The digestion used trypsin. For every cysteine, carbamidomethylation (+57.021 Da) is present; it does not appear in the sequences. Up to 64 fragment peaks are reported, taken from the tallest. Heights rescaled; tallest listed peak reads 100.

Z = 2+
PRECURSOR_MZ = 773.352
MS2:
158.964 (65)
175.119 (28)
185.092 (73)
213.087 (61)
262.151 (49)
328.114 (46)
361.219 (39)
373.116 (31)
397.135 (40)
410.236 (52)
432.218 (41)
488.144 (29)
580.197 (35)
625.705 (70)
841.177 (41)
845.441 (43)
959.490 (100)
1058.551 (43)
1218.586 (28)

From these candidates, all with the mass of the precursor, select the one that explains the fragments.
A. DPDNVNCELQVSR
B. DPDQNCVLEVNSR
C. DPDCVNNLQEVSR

C; DPDCVNNLQEVSR. Matched b and y ions by option: 6 for A, 5 for B and 10 for C.

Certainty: high, 99%
What each peak is: 175.12 = y1, 185.09 = a2, 213.09 = b2, 262.15 = y2, 328.11 = b3, 361.22 = y3, 373.12 = int. PDC, 488.14 = b4, 845.44 = y7, 959.49 = y8, 1058.55 = y9, 1218.59 = y10